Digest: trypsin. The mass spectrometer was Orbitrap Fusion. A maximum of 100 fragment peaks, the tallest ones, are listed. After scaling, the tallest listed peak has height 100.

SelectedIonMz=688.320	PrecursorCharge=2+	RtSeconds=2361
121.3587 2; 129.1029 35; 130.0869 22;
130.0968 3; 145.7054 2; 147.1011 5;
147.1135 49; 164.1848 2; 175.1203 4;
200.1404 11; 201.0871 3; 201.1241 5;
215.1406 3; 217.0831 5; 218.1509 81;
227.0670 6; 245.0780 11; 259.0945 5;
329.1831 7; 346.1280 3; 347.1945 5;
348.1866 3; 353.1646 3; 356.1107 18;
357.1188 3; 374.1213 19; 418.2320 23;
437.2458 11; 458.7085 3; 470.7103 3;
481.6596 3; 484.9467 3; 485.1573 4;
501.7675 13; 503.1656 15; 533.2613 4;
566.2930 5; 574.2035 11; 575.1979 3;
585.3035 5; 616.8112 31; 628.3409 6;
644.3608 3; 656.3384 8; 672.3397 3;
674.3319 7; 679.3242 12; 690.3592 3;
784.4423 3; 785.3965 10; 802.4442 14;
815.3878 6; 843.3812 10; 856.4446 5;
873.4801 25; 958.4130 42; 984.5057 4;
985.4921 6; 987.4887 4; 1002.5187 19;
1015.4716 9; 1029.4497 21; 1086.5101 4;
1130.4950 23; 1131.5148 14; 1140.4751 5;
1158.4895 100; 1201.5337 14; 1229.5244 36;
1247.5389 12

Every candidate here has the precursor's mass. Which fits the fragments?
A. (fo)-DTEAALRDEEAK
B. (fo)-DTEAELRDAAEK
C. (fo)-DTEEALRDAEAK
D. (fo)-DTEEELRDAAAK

Best fit: C

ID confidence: 90%
Labelled peaks:
  147.1135 y1
  218.1509 y2
  347.1945 y3
  418.2320 y4
  533.2613 y5
  802.4442 y7
  873.4801 y8
  437.2458 y8(2+)
  1002.5187 y9
  501.7675 y9(2+)
  566.2930 y10(2+)
  616.8112 y11(2+)
  245.0780 b2
  374.1213 b3
  503.1656 b4
  574.2035 b5
  843.3812 b7
  958.4130 b8
  1029.4497 b9
  1158.4895 b10
  1229.5244 b11
  129.1029 y1-H2O
  130.0869 y1-NH3
  200.1404 y2-H2O
  201.1241 y2-NH3
  329.1831 y3-H2O
  672.3397 y6-NH3
  784.4423 y7-H2O
  856.4446 y8-NH3
  984.5057 y9-H2O
  985.4921 y9-NH3
  227.0670 b2-H2O
  356.1107 b3-H2O
  485.1573 b4-H2O
  470.7103 b8-H2O(2+)
  1140.4751 b10-H2O
  217.0831 a2
  346.1280 a3
  815.3878 a7
  1130.4950 a10
  1201.5337 a11
  679.3242 parent-H2O(2+)
  201.0871 internal EA
  259.0945 internal EE